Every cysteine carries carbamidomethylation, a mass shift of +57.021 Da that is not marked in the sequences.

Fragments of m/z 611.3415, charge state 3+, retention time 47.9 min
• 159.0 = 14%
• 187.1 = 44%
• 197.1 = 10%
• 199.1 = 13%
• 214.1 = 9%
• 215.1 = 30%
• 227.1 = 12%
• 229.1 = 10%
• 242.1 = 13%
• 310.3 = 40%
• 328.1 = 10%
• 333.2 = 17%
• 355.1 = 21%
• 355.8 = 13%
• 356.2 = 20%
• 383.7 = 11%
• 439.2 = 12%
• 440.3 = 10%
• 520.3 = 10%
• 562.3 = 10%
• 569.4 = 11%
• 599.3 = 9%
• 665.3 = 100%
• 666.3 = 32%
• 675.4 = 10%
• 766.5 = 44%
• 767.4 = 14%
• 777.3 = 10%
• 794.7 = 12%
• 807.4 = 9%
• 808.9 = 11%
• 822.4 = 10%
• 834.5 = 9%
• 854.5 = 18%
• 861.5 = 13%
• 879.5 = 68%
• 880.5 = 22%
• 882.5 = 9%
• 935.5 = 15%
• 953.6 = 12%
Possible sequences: {"ITLLQLDGVLTPEEYK": "99%"}
Molecular formula: C84H138N18O27; Calculated monoisotopic mass: 1830.9979 Da; Precursor mass error: +2.6 ppm; Share of listed intensity explained: 67%; Bond coverage: 9 of 15; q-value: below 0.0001; Source protein: Exosome complex component Rrp41 (rrp41, A9A5C9); Position in protein: 198-213; Observed mass: 1831.003 Da; Order not shown by the fragments: I1-T2, L4-Q5, L6-G8, P12-E13, Y15-K16
Peak assignments: a2 = 187.1, b2-H2O = 197.1, b2 = 215.1, y2 = 310.3, b3 = 328.1, y5++ = 333.2, y6++ = 383.7, y3 = 439.2, b5 = 569.4, y5 = 665.3, y5 M+1 = 666.3, y6 = 766.5, y6 M+1 = 767.4, b15-H2O++ = 834.5, b8 = 854.5, y7-H2O = 861.5, y7 = 879.5, y7 M+1 = 880.5, b9 = 953.6

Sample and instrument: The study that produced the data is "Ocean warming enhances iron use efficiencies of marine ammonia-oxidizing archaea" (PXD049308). The sample was prepared from Nitrosopumilus maritimus SCM1. Conditions of this sample: strain: SCM1; material: whole cells; medium: trace metal clean medium with 1 mM ammonia. The protein sample was treated with trypsin for digestion. Source instrument: Orbitrap Fusion. Fragment tolerance: 0.5 m/z.